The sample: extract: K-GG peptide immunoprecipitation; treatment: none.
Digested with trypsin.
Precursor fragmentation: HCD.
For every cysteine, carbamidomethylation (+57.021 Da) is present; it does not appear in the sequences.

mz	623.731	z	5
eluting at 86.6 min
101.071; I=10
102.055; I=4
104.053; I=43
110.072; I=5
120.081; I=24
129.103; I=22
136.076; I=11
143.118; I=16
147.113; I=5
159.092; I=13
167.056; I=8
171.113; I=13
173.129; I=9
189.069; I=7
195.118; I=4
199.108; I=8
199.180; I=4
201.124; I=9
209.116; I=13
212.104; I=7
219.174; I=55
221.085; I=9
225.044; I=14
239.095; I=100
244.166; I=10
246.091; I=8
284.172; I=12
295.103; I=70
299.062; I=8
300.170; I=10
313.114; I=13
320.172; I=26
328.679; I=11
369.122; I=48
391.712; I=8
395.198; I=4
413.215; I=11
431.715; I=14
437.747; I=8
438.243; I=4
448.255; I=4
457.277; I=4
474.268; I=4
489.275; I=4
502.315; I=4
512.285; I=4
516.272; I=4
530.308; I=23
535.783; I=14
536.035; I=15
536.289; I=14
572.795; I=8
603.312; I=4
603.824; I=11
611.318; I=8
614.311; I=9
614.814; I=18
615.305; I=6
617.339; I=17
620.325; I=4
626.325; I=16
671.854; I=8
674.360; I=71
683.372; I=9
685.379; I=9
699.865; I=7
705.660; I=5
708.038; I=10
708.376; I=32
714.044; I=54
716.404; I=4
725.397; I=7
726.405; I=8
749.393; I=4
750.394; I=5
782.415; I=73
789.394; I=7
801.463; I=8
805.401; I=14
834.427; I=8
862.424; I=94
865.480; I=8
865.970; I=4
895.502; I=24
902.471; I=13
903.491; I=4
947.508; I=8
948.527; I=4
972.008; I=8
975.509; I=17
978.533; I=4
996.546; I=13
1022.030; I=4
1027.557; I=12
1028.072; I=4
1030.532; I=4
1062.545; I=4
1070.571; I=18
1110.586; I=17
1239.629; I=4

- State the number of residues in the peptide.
  27 residues.

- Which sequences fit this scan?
  * RYPLSGMGLPTFKEWIQNTLGVNVEHK 99%

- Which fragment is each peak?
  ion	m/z
y1	147.113
y2	284.172
y3	413.215
y4	512.285
y5	626.325
y6	725.397
y7	782.415
y7²⁺	391.712
y8	895.502
y8²⁺	448.255
y9	996.546
y10	1110.586
y17²⁺	1022.030
y18²⁺	1070.571
y18³⁺	714.044
b2	320.172
b3²⁺	209.116
b4	530.308
b5	617.339
b6	674.360
b7	805.401
b8	862.424
b8²⁺	431.715
b9	975.509
y1-H2O	129.103
y9-H2O	978.533
y11-NH3²⁺	611.318
b5-H2O²⁺	300.170
b6-H2O²⁺	328.679
a4	502.315
a8	834.427
a9	947.508
p-NH3⁵⁺	620.325
int GL-CO	143.118
int GL	171.113
int LS-CO	173.129
int GM	189.069
int PT	199.108
int LS	201.124
int GMG	246.091
int PTFK	474.268
int PTFKE	603.312
int PTFKEW	789.394
imm Q	101.071
imm E	102.055
imm M	104.053
imm H	110.072
imm F	120.081
imm Y	136.076
imm W	159.092

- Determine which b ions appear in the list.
  b2, b3, b4, b5, b6, b7, b8 and b9.

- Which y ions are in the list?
  y1, y2, y3, y4, y5, y6, y7, y8, y9, y10, y17 and y18.

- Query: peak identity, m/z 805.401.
  The ion observed at m/z 805.401 is b7. It represents the first 7 residues (RYPLSGM), charge 1+.